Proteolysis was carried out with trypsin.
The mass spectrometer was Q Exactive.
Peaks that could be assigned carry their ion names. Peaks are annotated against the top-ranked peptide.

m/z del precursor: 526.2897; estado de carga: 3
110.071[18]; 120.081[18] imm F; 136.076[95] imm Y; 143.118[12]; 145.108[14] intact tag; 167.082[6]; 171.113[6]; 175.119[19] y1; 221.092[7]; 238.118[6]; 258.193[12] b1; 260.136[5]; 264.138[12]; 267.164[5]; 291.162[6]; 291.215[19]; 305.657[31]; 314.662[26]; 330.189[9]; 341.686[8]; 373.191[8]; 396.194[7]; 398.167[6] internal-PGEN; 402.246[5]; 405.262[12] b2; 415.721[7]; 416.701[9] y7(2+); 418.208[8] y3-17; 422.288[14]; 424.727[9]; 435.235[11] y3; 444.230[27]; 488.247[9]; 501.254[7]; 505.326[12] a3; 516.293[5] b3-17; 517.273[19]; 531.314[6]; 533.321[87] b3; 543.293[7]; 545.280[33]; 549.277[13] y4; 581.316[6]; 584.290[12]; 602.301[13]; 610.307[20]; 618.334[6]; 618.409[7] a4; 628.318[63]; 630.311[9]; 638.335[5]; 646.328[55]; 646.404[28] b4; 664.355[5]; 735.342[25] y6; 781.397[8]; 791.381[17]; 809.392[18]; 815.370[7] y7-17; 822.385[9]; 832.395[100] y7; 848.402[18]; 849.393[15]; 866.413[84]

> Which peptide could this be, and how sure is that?
(itraq4)-LFQIVPGENPYR
Probability: 0.99

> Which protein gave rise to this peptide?
CMP-N-acetylneuraminate-beta-galactosamide-alpha-2,3-sialyltransferase 2 (St3gal2, Q11204), residues 131 to 142.

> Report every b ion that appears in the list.
b1, b2, b3 and b4.